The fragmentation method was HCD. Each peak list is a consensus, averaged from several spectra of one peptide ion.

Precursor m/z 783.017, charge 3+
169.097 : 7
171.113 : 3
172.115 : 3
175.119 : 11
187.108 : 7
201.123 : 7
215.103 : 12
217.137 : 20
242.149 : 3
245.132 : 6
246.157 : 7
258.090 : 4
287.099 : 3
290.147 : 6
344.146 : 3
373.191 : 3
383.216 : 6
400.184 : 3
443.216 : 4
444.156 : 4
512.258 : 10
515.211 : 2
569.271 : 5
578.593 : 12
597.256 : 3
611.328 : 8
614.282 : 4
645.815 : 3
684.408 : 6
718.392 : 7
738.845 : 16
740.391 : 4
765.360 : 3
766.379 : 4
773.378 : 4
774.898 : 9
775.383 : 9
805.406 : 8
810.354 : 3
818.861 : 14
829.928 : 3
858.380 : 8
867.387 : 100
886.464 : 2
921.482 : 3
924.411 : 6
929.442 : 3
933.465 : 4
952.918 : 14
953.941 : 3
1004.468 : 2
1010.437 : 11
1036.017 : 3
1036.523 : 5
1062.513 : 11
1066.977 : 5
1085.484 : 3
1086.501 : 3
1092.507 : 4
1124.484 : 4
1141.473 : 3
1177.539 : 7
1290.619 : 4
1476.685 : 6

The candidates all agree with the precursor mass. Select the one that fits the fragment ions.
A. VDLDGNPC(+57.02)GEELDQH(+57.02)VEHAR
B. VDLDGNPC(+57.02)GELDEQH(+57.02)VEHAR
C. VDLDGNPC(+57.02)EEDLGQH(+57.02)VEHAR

Answer: B

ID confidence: 0.98
Annotation:
175.119 y1
246.157 y2
383.216 y3
512.258 y4
611.328 y5
805.406 y6
933.465 y7
1062.513 y8
1177.539 y9
1290.619 y10
645.815 y10 2+
1476.685 y12
738.845 y12 2+
818.861 y13 2+
867.387 y14 2+
924.411 y15 2+
952.918 y16 2+
1010.437 y17 2+
1066.977 y18 2+
1124.484 y19 2+
215.103 b2
443.216 b4
614.282 b6
810.354 y13-NH3 2+
858.380 y14-H2O 2+
597.256 b6-NH3
187.108 a2
258.090 internal PC(+57.02)
287.099 internal DGN
344.146 internal DLD
400.184 internal LDGN
444.156 internal PC(+57.02)GE